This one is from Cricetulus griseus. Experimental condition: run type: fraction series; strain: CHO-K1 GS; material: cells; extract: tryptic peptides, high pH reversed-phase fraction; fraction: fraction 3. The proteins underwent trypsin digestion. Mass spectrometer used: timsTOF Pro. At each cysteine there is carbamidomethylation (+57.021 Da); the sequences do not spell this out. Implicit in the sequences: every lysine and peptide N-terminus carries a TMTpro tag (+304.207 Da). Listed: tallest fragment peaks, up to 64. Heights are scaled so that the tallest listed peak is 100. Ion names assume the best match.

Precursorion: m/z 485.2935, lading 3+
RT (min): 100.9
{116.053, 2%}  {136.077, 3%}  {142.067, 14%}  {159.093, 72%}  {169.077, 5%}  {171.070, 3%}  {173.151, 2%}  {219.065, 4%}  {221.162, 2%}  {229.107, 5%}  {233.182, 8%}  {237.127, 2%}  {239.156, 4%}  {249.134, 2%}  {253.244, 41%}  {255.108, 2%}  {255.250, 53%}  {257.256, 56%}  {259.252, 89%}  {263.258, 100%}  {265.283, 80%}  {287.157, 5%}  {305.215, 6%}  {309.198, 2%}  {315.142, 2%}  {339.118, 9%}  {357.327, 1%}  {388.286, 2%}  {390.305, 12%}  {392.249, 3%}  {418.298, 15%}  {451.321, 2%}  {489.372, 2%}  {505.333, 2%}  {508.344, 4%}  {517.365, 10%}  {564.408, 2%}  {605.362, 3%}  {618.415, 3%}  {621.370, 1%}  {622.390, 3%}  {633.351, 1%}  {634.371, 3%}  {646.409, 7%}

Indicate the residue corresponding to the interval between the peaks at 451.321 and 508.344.
The gap amounts to 57.023; the matching residue is glycine (G) at residue mass 57.021.

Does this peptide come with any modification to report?
None.

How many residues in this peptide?
Residues: 7.

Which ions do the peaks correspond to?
{"451.321": "y1", "508.344": "y2", "622.390": "y3", "418.298": "b1", "517.365": "b2", "646.409": "b3", "605.362": "y3-NH3", "390.305": "a1", "489.372": "a2", "618.415": "a3", "159.093": "imm. W", "305.215": "tag ion"}

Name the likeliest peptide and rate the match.
IVEWNGK (prob. 0.95)

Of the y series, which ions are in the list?
y1, y2 and y3.

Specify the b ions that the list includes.
b1, b2 and b3.

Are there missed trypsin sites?
None present.